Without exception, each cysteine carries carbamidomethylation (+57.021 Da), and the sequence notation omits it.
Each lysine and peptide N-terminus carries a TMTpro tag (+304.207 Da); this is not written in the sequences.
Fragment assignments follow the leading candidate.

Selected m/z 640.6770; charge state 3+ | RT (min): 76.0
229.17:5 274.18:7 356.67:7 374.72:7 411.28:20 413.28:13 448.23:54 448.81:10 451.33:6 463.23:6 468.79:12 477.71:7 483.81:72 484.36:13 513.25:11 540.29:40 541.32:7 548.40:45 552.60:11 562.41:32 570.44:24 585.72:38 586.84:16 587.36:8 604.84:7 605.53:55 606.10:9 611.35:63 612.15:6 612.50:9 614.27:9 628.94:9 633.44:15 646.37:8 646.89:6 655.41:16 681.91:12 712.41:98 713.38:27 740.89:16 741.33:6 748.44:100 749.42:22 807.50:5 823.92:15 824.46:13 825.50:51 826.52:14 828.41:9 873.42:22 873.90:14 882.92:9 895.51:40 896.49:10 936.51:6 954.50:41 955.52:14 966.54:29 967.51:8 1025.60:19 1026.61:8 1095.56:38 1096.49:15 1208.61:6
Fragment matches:
y2: 274.18
y3: 411.28
y4: 540.29
y5: 611.35
y6: 712.41
y6++: 356.67
y7: 825.50
y7++: 413.28
y8: 954.50
y8++: 477.71
y9: 1025.60
y9++: 513.25
b2: 463.23
b3: 562.41
b4: 633.44
b5: 748.44
b5++: 374.72
b6: 895.51
b7: 966.54
b7++: 483.81
b8: 1095.56
b8++: 548.40
b9: 1208.61
b9++: 604.84
b10++: 655.41
b13++: 823.92
b14++: 873.42
y7-H2O: 807.50
y8-H2O: 936.51
y8-H2O++: 468.79
b10-H2O++: 646.37
b11-H2O++: 681.91
y4 M+1: 541.32
y5 M+1: 612.15
y6 M+1: 713.38
b5 M+1: 749.42
y7 M+1: 826.52
b6 M+1: 896.49
y8 M+1: 955.52
b7 M+1: 967.51
y9 M+1: 1026.61
b8 M+1: 1096.49
Plausible peptides:
1. TGVADFAELTAEHVR (prob. 99%)
PTMs: only the fixed ones; Formula: C78[13C]7H135N21[15N]2O27; Theoretical neutral mass: 1919.0073 Da; Share of listed intensity explained: 74%; Cleavages seen: 13 of 14; Species: Streptomyces formicae; Measured neutral mass: 1919.009 Da; Residues the ladder does not order: T1-G2

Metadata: organism=Streptomyces formicae. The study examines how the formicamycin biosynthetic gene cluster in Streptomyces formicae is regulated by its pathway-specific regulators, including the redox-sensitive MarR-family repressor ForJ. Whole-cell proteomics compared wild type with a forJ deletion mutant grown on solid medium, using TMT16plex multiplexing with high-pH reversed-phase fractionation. Sample conditions: material: whole-cell biomass; medium: SFM agar; time: 5 days growth. Cleaved with trypsin. MS2 spectra: CID, acquired on Orbitrap Eclipse. Low-resolution MS/MS; allow 0.5 m/z on fragment masses.